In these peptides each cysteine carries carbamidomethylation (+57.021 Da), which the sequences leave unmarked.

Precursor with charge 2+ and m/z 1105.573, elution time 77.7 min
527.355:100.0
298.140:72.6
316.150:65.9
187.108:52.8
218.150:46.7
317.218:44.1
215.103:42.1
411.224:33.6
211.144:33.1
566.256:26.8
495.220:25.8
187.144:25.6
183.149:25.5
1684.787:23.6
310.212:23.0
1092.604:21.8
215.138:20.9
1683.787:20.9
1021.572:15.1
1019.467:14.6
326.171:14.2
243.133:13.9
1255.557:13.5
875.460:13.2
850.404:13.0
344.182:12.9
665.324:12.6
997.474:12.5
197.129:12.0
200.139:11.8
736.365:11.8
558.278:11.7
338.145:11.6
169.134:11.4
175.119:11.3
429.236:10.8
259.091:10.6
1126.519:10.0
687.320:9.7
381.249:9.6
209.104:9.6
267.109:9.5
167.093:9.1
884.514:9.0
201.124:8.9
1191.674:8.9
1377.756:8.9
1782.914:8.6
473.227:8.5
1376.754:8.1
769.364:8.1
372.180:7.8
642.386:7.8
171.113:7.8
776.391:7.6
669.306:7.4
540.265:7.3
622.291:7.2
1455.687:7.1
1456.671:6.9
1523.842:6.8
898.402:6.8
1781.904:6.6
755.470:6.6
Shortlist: {"DVTIEEFNAVAHELDPIVAK": "99%"}
PTMs: none
Molecular formula: C99H156N24O33
Calculated monoisotopic mass: 2209.1267 Da
Explained intensity: 84%
Bond coverage: 15 of 19
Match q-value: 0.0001
Source protein: Galactokinase (galK, P0A6T4)
Residues: 244-263
Residues whose order the peaks leave open: D1-V2, N8-A9, P16-I17, A19-K20
Fragment matches:
218.150  y2+
317.218  y3+
527.355  y5+
642.386  y6+
755.470  y7+
884.514  y8+
1021.572  y9+
1092.604  y10+
1191.674  y11+
1376.754  y13+
1781.904  y16+
215.103  b2+
316.150  b3+
429.236  b4+
558.278  b5+
687.320  b6+
1019.467  b9+
1455.687  b13+
1683.787  b15+
200.139  y2-H2O+
201.124  y2-NH3+
298.140  b3-H2O+
411.224  b4-H2O+
540.265  b5-H2O+
669.306  b6-H2O+
187.108  a2+
171.113  AV internal
183.149  PI-CO internal
187.144  TI-CO internal
197.129  TI-H2O internal
209.104  AH internal
211.144  PI internal
215.138  TI internal
243.133  IE internal
259.091  EE internal
267.109  HE internal
310.212  PIV internal
326.171  LDP internal
338.145  AHE internal
344.182  TIE internal
372.180  IEE internal
381.249  PIVA internal
473.227  TIEE internal
495.220  HELD internal
1377.756  y13+ isotope
1684.787  b15+ isotope
1782.914  y16+ isotope

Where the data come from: The sample derives from Escherichia coli. The protease here was trypsin. Instrument: Q Exactive (fragmentation by HCD).